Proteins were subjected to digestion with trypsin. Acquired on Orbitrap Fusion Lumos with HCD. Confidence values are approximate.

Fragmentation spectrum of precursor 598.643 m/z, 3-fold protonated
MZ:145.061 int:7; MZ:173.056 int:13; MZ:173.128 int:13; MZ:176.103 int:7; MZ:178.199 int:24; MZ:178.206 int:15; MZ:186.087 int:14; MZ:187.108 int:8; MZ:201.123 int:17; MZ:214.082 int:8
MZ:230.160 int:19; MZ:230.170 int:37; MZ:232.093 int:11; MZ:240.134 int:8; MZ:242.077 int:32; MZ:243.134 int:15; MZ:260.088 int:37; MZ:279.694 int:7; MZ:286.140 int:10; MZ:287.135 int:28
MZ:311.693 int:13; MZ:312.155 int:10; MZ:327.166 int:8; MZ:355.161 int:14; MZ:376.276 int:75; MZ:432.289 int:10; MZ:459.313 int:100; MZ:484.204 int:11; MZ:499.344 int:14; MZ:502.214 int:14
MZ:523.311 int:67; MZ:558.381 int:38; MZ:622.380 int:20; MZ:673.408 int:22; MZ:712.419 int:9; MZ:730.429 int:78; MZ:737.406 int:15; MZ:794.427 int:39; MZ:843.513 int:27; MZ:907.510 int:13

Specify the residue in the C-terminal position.
Lysine, symbol K.

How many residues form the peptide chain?
The peptide is 15 residues long.

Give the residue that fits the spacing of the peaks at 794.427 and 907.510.
The peaks are 113.083 apart, matching leucine or isoleucine (L/I) with residue mass 113.084.

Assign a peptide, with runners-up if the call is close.
DGSLEVTGQLGDVM[Oxidation]K[TMT6plex], probability 99%

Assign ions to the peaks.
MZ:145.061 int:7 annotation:a2+; MZ:173.056 int:13 annotation:b2+; MZ:173.128 int:13 annotation:int SL-CO; MZ:176.103 int:7 annotation:?; MZ:178.199 int:24 annotation:?; MZ:178.206 int:15 annotation:?; MZ:186.087 int:14 annotation:int GQ; MZ:187.108 int:8 annotation:?; MZ:201.123 int:17 annotation:int SL; MZ:214.082 int:8 annotation:?
MZ:230.160 int:19 annotation:?; MZ:230.170 int:37 annotation:tag ion; MZ:232.093 int:11 annotation:a3+; MZ:240.134 int:8 annotation:?; MZ:242.077 int:32 annotation:b3-H2O+; MZ:243.134 int:15 annotation:int LE; MZ:260.088 int:37 annotation:b3+; MZ:279.694 int:7 annotation:y3-CH4SO++; MZ:286.140 int:10 annotation:int LGD; MZ:287.135 int:28 annotation:int TGQ
MZ:311.693 int:13 annotation:y3++; MZ:312.155 int:10 annotation:?; MZ:327.166 int:8 annotation:?; MZ:355.161 int:14 annotation:b4-H2O+; MZ:376.276 int:75 annotation:y1+; MZ:432.289 int:10 annotation:?; MZ:459.313 int:100 annotation:y2-CH4SO+; MZ:484.204 int:11 annotation:b5-H2O+; MZ:499.344 int:14 annotation:?; MZ:502.214 int:14 annotation:b5+
MZ:523.311 int:67 annotation:y2+; MZ:558.381 int:38 annotation:y3-CH4SO+; MZ:622.380 int:20 annotation:y3+; MZ:673.408 int:22 annotation:y4-CH4SO+; MZ:712.419 int:9 annotation:?; MZ:730.429 int:78 annotation:y5-CH4SO+; MZ:737.406 int:15 annotation:y4+; MZ:794.427 int:39 annotation:y5+; MZ:843.513 int:27 annotation:y6-CH4SO+; MZ:907.510 int:13 annotation:y6+

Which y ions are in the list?
y1, y2, y3, y4, y5 and y6.

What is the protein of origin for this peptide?
Lon protease homolog, mitochondrial (Lonp1, Q8CGK3), residues 786 to 800.